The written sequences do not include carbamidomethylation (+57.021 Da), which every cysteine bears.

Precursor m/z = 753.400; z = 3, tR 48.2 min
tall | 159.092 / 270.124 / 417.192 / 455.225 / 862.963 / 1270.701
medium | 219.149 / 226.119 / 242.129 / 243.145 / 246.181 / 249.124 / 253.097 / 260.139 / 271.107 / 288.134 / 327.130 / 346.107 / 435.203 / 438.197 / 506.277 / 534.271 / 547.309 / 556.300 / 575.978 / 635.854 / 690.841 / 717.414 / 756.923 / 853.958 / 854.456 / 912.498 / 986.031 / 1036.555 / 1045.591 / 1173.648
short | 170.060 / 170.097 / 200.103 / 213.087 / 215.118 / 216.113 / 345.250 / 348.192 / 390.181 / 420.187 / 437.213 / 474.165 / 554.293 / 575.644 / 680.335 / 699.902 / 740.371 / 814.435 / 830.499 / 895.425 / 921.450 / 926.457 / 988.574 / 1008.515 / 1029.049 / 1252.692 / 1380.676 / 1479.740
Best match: WTFVPDNKPGAGGTIGISDVVK
Certainty: high
Modifications: none
Chemical formula: C103H160N26O31
Monoisotopic mass: 2257.1743 Da
Observed mass: 2257.178 Da
Marked peaks: 159.09: imm. W; 213.09: internal PD; 226.12: internal PGA; 243.15: internal NK; 246.18: y2; 249.12: internal TF; 260.14: a2; 270.12: b2-H2O; 288.13: b2; 327.13: internal PDN; 345.25: y3; 348.19: internal TFV; 417.19: b3-H2O; 435.20: b3; 455.23: internal PDNK; 506.28: a4; 534.27: b4; 547.31: y5; 635.85: y14 2+; 699.90: y15 2+; 717.41: y7; 756.92: y16 2+; 814.44: y17 2+; 830.50: y8; 853.96: y18-H2O 2+; 854.46: y18-NH3 2+; 862.96: y18 2+; 912.50: y19 2+; 986.03: y20 2+; 988.57: y10; 1036.56: y21 2+; 1045.59: y11; 1173.65: y13; 1252.69: y14-H2O; 1270.70: y14

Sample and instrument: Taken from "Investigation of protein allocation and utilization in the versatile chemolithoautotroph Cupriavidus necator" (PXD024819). The biological source of the sample is Cupriavidus necator H16. Experimental condition: strain: H16 (DSM 428); genome: GCA_000009285.2; material: whole cells; setting: chemostat steady state; medium: minimal medium, ammonium limitation (fructose carbon source); dilution rate: 0.25 per hour. Digested with trypsin. How were the spectra acquired? On Q Exactive HF, using HCD.